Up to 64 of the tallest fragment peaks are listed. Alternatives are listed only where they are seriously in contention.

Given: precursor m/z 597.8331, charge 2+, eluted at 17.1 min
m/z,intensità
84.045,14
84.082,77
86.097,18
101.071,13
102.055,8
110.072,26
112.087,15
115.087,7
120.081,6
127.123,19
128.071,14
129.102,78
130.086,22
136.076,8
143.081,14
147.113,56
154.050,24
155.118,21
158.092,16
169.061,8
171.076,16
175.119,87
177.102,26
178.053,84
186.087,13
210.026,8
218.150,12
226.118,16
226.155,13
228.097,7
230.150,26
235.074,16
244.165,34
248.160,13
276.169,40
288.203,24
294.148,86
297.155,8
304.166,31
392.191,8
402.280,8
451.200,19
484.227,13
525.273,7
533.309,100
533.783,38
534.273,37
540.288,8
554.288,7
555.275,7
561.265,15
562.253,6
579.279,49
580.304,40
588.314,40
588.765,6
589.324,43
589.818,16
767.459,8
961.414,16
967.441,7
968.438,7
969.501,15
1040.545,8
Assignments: no assignments
Proposed peptides: not identified

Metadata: Sampled organism(s): Homo sapiens. Extracellular nanoparticles (small extracellular vesicles, non-vesicular fractions, exomeres and supermeres) were isolated from DiFi colorectal cancer cells by sequential ultracentrifugation and iodixanol gradients. Their proteomes were compared by LC-MS/MS to define the protein content of supermeres. Protein cleavage by trypsin. MS instrument: Q Exactive Plus | fragmentation: HCD.